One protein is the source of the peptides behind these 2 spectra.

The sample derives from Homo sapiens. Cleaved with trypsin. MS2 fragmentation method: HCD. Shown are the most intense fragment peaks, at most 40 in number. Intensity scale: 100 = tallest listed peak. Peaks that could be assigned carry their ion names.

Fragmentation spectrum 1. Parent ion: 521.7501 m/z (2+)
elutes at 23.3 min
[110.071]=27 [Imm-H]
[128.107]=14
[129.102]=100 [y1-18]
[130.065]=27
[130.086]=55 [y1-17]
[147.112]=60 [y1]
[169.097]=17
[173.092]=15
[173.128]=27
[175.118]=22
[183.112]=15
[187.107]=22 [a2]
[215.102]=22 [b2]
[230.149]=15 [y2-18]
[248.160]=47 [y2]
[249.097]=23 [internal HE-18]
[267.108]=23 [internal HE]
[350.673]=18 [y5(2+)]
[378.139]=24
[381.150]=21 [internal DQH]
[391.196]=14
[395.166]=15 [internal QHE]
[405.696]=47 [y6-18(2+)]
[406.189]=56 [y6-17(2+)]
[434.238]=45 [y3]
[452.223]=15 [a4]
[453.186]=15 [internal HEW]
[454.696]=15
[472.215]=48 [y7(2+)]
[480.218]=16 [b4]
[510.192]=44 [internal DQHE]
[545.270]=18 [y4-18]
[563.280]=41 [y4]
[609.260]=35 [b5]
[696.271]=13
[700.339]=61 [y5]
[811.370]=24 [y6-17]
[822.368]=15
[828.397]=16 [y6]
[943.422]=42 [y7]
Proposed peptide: VDQHEWTK - confident

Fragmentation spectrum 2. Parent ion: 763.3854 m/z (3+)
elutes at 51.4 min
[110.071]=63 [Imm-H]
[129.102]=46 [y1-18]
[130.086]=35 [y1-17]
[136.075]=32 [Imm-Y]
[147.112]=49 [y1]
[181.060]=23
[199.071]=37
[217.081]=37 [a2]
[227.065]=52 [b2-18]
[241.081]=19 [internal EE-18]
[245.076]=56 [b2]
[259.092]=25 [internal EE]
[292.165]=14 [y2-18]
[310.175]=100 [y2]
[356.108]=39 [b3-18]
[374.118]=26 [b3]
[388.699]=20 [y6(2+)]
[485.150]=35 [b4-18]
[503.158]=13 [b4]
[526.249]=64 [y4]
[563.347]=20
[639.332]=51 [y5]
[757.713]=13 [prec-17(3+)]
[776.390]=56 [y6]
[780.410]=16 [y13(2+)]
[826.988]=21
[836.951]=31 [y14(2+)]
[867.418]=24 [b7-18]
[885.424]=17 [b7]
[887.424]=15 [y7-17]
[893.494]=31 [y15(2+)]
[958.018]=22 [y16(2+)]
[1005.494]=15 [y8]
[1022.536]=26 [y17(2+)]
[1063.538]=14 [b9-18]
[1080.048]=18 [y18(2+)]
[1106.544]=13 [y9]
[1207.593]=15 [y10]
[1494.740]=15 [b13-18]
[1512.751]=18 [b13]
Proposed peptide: EDEELLRPVTTTQHLSEYK - confident

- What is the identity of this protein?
  Titin (TTN, Q8WZ42).